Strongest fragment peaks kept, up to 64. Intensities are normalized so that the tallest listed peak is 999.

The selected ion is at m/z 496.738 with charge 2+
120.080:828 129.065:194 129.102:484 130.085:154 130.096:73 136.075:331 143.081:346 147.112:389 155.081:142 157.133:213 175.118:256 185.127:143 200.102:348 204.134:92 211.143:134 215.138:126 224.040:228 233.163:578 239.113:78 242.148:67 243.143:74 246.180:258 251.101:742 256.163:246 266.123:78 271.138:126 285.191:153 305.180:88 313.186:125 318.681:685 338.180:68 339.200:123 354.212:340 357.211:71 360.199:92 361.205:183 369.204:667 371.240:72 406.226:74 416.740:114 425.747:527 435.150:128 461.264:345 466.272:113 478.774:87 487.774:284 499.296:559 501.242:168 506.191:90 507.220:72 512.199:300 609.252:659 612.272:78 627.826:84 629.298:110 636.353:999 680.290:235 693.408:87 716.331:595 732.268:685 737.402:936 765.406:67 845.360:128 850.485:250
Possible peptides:
#1 AGAIAPC(triox)DVK, probability 90%
Chemical formula: C40H69N11O16S
Theoretical neutral mass: 991.4644 Da
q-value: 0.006
Protein match: Large ribosomal subunit protein uL10 (rplp-0, Q93572)
Position in protein: 113-122
Taxon: Caenorhabditis elegans
Assignments:
120.080 828 unassigned
129.065 194 b2
129.102 484 y1-H2O
130.085 154 y1-NH3
130.096 73 unassigned
136.075 331 unassigned
143.081 346 unassigned
147.112 389 y1
155.081 142 unassigned
157.133 213 unassigned
175.118 256 unassigned
185.127 143 unassigned
200.102 348 b3
204.134 92 unassigned
211.143 134 unassigned
215.138 126 unassigned
224.040 228 unassigned
233.163 578 unassigned
239.113 78 unassigned
242.148 67 unassigned
243.143 74 unassigned
246.180 258 y2
251.101 742 unassigned
256.163 246 unassigned
266.123 78 unassigned
271.138 126 unassigned
285.191 153 a4
305.180 88 unassigned
313.186 125 b4
318.681 685 unassigned
338.180 68 unassigned
339.200 123 unassigned
354.212 340 unassigned
357.211 71 unassigned
360.199 92 unassigned
361.205 183 y3
369.204 667 unassigned
371.240 72 unassigned
406.226 74 unassigned
416.740 114 unassigned
425.747 527 unassigned
435.150 128 unassigned
461.264 345 unassigned
466.272 113 unassigned
478.774 87 unassigned
487.774 284 unassigned
499.296 559 unassigned
501.242 168 unassigned
506.191 90 unassigned
507.220 72 unassigned
512.199 300 y4
609.252 659 y5
612.272 78 unassigned
627.826 84 unassigned
629.298 110 unassigned
636.353 999 unassigned
680.290 235 y6
693.408 87 unassigned
716.331 595 unassigned
732.268 685 unassigned
737.402 936 unassigned
765.406 67 unassigned
845.360 128 unassigned
850.485 250 unassigned

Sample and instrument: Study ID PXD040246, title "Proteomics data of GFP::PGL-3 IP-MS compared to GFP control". The biological source of the sample is Caenorhabditis elegans. Sample conditions: material: embryos; treatment: heat stress (26 °C); extract: GFP-Trap immunoprecipitation. Cleavage enzyme: trypsin. Mass spectrometer Orbitrap Exploris 480, fragmentation HCD.